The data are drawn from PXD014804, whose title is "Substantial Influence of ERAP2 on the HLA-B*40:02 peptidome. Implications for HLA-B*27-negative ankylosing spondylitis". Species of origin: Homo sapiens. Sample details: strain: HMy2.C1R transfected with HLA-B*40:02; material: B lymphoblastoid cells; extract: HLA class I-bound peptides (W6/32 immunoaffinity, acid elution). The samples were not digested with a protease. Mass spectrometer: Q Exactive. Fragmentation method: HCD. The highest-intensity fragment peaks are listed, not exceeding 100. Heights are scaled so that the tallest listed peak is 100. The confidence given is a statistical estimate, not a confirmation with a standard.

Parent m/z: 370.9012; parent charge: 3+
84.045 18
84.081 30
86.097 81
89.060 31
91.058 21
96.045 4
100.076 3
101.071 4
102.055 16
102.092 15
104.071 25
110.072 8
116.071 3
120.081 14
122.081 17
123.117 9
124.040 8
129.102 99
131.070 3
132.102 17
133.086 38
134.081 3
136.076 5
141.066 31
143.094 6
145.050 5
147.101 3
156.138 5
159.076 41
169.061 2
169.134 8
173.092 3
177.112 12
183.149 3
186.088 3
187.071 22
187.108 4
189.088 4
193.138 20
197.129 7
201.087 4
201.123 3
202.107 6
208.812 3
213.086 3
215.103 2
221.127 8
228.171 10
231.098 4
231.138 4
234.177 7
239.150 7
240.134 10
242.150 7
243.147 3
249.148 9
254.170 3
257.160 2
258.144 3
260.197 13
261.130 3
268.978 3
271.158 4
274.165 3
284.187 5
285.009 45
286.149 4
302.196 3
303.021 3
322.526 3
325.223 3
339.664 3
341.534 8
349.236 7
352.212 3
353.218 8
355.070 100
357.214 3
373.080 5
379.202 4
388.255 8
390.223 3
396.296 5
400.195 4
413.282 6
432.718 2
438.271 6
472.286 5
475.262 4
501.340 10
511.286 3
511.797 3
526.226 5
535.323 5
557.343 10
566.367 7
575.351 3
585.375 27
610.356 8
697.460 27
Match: GEVKPVLQKL
Confidence: near certain, 99%
Lower-ranked matches: none in contention
PTMs: none | Elemental formula: C51H91N13O14 | Monoisotopic mass: 1109.6808 Da | Precursor mass error: +0.8 ppm | Share of listed intensity explained: 30% | Bond coverage: 8 of 9 | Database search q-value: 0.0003 | Species: Homo sapiens | Residues the ladder does not order: G1-E2
Fragment matches: 84.05 (imm(E-H2O)); 84.08 (imm(K-NH3)); 86.10 (imm(L/I)); 101.07 (imm(Q)); 102.06 (imm(E)); 132.10 (y1); 159.08 (a2); 169.06 (b2-H2O); 187.07 (b2); 258.14 (a3); 260.20 (y2); 325.22 (internal VKP); 349.24 (y6++); 353.22 (b7-H2O++); 357.21 (internal EVK); 388.26 (y3); 413.28 (y7++); 438.27 (internal PVLQ); 501.34 (y4); 511.29 (b5); 566.37 (internal PVLQK); 610.36 (b6); 697.46 (y6)